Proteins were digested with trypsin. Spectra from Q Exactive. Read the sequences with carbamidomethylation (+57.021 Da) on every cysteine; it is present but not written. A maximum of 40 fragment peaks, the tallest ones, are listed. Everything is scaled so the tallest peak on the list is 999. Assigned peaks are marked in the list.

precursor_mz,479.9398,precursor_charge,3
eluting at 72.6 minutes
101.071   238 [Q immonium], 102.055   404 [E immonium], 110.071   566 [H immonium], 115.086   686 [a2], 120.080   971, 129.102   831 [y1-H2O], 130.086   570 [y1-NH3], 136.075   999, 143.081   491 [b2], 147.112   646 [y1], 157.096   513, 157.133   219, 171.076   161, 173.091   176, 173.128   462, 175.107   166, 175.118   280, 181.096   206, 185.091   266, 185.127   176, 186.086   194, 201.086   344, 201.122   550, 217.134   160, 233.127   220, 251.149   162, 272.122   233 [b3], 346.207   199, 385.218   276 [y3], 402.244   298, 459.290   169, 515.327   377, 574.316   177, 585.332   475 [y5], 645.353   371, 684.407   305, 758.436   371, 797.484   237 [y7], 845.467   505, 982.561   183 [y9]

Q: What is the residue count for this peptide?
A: The peptide is 14 residues long.

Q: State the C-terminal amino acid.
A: K, lysine.

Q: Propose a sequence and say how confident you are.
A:
1. AAEALGQLVSIHTK (confidence 0.99)
Probably mixed in: ISLADIAQK (2+, m/z 479.78): b2 (201.122) | y3 (346.207) | y4 (459.290) | y5 (574.316) | y6 (645.353) | y7 (758.436) | y8 (845.467)